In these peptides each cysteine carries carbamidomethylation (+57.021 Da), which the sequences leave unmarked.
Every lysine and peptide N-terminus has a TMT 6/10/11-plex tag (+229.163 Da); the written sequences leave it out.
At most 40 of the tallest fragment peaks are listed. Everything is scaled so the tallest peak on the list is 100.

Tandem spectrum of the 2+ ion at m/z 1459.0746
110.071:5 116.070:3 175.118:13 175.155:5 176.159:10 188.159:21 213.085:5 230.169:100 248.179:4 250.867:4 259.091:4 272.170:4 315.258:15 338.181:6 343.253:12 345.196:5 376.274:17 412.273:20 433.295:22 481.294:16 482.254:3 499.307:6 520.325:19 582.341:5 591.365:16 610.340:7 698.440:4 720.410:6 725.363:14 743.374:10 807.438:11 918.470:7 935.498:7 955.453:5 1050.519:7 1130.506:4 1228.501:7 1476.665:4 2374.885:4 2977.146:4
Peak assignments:
230.169,whole tag
315.258,a1
343.253,b1
376.274,y1
412.273,b2-H3PO4
433.295,y2
482.254,a2
520.325,y3
591.365,y4
720.410,y5
807.438,y6
918.470,y7-NH3
935.498,y7
1050.519,y8
1476.665,y12-H2O
Top candidate: LS(ph)S(ph)EDEEEDEAEDDQSEASGK, probability 90% or LS(ph)SEDEEEDEAEDDQS(ph)EASGK, probability 5%
Modified residues: phosphorylation on S2 and phosphorylation on S3; Elemental formula: C104[13C]8H177N25[15N]2O59P2; Monoisotopic mass: 2916.1364 Da; Precursor error: -0.6 ppm; Bond coverage: 9 of 20; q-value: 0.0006; Organism: Homo sapiens; Observed mass: 2916.135 Da

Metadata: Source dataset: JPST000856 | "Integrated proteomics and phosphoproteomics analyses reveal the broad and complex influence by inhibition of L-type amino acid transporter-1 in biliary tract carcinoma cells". Sampled organism(s): Homo sapiens. Sample conditions: strain: KKU-100; material: biliary tract cancer cells; extract: IMAC phosphopeptide enrichment. Proteins were subjected to digestion with trypsin. Instrument of acquisition: Q Exactive.